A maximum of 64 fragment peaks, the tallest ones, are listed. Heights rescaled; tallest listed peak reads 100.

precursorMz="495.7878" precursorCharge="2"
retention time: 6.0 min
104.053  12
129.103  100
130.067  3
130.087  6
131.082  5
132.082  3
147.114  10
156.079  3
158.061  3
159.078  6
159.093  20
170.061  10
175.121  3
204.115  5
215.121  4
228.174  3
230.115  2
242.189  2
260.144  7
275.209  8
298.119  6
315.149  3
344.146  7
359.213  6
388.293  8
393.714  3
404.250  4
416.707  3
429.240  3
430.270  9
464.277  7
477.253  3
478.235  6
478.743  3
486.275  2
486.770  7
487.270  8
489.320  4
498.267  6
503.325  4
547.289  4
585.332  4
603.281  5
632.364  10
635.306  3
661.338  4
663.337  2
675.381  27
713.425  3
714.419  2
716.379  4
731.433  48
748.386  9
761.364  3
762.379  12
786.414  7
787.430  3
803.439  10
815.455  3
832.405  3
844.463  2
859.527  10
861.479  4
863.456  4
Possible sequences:
#1 MKVEDIKK [0.99]
Mods: none; Theoretical neutral mass: 989.5580 Da; Matched intensity: 52%; Cleavages seen: 7 of 7; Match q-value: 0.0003; Protein match: 3-hydroxybutyryl-CoA dehydrogenase (DEACI_1874, A0A8S0WY01); Location: 1-8; Organism: Acididesulfobacillus acetoxydans; Measured neutral mass: 989.561 Da; Order taken from the database: none
Peak labels:
| m/z | ion |
|---|---|
| 147.114 | y(1) |
| 275.209 | y(2) |
| 388.293 | y(3) |
| 503.325 | y(4) |
| 632.364 | y(5) |
| 731.433 | y(6) |
| 859.527 | y(7) |
| 430.270 | y(7)(2+) |
| 260.144 | b(2) |
| 359.213 | b(3) |
| 603.281 | b(5) |
| 844.463 | b(7) |
| 129.103 | y(1)-18 |
| 130.087 | y(1)-17 |
| 713.425 | y(6)-18 |
| 487.270 | p-17(2+) |
| 344.146 | internal VED |
| 104.053 | immonium M |

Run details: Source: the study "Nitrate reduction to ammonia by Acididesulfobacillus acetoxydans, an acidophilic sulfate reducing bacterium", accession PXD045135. Sample species: Acididesulfobacillus acetoxydans. Sample conditions: strain: DSM 29876; material: cells; medium: anoxic basal medium with glycerol and yeast extract; time: mid-exponential phase; treatment: sulfate as electron acceptor (20 mM sulfate). Proteolysis was carried out with trypsin. Acquired on Orbitrap Exploris 480 with HCD.